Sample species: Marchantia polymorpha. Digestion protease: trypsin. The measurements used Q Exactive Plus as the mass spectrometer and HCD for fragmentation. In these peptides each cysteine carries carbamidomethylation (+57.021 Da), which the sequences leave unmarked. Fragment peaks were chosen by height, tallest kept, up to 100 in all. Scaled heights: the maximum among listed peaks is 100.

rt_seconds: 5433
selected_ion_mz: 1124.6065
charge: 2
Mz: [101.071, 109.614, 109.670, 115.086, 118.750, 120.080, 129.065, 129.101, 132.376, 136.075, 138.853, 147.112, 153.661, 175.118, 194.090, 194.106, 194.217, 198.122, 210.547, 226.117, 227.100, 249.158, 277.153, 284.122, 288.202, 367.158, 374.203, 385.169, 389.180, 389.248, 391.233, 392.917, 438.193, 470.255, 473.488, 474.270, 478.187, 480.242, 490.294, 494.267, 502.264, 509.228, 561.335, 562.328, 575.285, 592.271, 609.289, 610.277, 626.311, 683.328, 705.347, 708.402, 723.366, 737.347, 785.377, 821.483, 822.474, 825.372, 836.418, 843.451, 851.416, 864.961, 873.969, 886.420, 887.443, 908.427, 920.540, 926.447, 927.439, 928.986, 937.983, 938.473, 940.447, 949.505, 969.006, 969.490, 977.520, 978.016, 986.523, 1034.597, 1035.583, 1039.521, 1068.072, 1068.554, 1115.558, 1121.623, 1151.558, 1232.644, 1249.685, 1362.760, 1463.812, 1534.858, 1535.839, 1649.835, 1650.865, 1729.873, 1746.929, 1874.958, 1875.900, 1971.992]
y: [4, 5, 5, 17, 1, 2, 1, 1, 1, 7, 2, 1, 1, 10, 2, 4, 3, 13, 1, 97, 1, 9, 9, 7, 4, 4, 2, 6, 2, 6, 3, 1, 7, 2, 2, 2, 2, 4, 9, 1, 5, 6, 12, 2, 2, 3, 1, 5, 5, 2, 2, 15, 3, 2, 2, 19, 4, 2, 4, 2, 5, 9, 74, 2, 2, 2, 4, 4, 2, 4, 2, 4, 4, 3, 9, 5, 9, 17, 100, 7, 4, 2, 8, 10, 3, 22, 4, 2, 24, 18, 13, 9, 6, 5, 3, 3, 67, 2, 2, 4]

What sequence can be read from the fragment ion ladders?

Precursor neutral mass is 2247.198 Da (m/z 1124.6065, charge state 2+).

Start at 19.018 (water plus a proton) and follow the y series from the C-terminus:
y1 175.118: +156.100 = R
y2 288.202: +113.084 = L/I
y3 389.248: +101.046 = T
y4 490.294: +101.046 = T
y5 561.335: +71.041 = A
y6 708.402: +147.067 = F
y7 821.483: +113.081 = L/I
y8 920.540: +99.057 = V
y9 1034.597: +114.057 = N
y10 1121.623: +87.026 = S
y11 1249.685: +128.062 = Q
y12 1362.760: +113.075 = L/I
y13 1463.812: +101.052 = T
y14 1534.858: +71.046 = A
y16 1746.929: +212.071 = maybe D + P; order not shown
Spacing between the final y ion and MH+: 501.28 = a gap, left open

Take a proton (1.007) as the start and read the b series from the N-terminus:
b2 277.153: +276.146 = maybe L/I + Y; order not shown
b3 374.203: +97.050 = P
b4 502.264: +128.061 = Q
b 785.377: +283.113 = maybe P + W; order not shown
b 886.420: +101.043 = T

Putting the steps together: (276.146 Da)PQ(212.071 Da)ATLQSNVLFATTLR. This is not a full sequence. Leu and Ile weigh the same, so both are written L.

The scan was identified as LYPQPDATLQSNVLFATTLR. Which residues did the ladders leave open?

LY weighs 276.147, for the gap of 276.146.
PD weighs 212.080, for the gap of 212.071.
Calculated mass 2247.190 Da; observed 2247.198 Da.

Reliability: very strong
Fragment annotation: 101.071 -> Imm-Q | 120.080 -> Imm-F | 136.075 -> Imm-Y | 175.118 -> y1 | 198.122 -> int PQ-CO | 226.117 -> int PQ | 249.158 -> a2 | 277.153 -> b2 | 284.122 -> int PDA | 288.202 -> y2 | 374.203 -> b3 | 385.169 -> int PDAT | 389.180 -> int YPQ | 389.248 -> y3 | 438.193 -> int PQPD | 474.270 -> a4 | 490.294 -> y4 | 502.264 -> b4 | 561.335 -> y5 | 610.277 -> int PQPDAT | 626.311 -> int PDATLQ | 708.402 -> y6 | 785.377 -> b7 | 821.483 -> y7 | 864.961 -> y16-H2O^2 | 873.969 -> y16^2 | 886.420 -> b8 | 920.540 -> y8 | 928.986 -> y17-H2O^2 | 937.983 -> y17^2 | 977.520 -> y18-H2O^2 | 978.016 -> y18-NH3^2 | 986.523 -> y18^2 | 1034.597 -> y9 | 1121.623 -> y10 | 1232.644 -> y11-NH3 | 1249.685 -> y11 | 1362.760 -> y12 | 1463.812 -> y13 | 1534.858 -> y14 | 1746.929 -> y16